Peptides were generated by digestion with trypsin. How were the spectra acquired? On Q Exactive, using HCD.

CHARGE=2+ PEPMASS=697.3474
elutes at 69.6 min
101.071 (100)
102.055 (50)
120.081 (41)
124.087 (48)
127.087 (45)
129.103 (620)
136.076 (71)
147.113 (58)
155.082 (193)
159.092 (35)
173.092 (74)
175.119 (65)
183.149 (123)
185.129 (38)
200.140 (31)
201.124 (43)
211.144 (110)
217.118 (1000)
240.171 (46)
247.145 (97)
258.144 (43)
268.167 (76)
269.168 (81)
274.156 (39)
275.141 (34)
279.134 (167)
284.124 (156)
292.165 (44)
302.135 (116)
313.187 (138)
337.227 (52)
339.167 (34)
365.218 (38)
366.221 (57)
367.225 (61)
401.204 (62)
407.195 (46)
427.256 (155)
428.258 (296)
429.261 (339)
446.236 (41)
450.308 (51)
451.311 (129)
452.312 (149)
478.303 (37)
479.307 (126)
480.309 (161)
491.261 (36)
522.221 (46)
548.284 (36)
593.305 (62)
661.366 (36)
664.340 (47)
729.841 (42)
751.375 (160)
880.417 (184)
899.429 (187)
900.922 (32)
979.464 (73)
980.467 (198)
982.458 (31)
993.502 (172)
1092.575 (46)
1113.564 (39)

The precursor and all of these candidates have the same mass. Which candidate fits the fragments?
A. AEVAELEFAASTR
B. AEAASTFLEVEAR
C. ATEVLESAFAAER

Candidate C.

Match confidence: probable
Interpreted peaks: 102.055 -> imm E, 120.081 -> imm F, 155.082 -> b2-H2O, 173.092 -> b2, 175.119 -> y1, 284.124 -> b3-H2O, 302.135 -> b3, 401.204 -> b4, 446.236 -> y4, 593.305 -> y5, 664.340 -> y6, 751.375 -> y7, 880.417 -> y8, 993.502 -> y9, 1092.575 -> y10